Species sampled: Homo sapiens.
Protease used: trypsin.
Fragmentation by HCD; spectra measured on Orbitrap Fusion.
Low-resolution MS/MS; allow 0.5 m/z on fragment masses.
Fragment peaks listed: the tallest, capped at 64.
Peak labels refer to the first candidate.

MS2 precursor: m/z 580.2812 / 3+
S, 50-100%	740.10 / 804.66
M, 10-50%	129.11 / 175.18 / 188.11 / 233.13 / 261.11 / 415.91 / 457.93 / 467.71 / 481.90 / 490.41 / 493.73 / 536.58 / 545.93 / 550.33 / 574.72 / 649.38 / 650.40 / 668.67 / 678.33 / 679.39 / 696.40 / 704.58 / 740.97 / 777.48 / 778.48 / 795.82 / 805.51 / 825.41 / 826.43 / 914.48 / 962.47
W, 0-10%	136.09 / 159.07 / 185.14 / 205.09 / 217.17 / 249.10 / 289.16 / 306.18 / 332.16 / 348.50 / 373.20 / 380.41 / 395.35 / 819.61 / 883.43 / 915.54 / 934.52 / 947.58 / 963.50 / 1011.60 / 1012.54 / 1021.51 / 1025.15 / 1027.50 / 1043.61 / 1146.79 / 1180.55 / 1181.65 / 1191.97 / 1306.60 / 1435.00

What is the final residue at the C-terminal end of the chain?
R = arginine.

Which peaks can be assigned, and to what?
175.18 y1 +R, 306.18 y2 +M, 550.33 y4 +ML, 649.38 y5 +V, 777.48 y6 +Q, 914.48 y7 +H, 457.93 y7²⁺, 1043.61 y8 +E, 1180.55 y9 +H, 668.67 y10²⁺ +R, 704.58 y11²⁺ +A, 740.10 y12²⁺ +A, 493.73 y12³⁺, 804.66 y13²⁺ +E, 261.11 b2 +ME, 332.16 b3 +A, 696.40 b6 +ARH, 825.41 b7 +E, 962.47 b8 +H, 481.90 b8²⁺, 545.93 b9²⁺ +Q, 289.16 y2-NH3, 678.33 b6-H2O, 233.13 a2, 650.40 y5 13C, 778.48 y6 13C, 826.43 b7 13C, 915.54 y7 13C, 963.50 b8 13C, 1181.65 y9 13C

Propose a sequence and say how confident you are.
MEAARHEHQVMLMR [confident]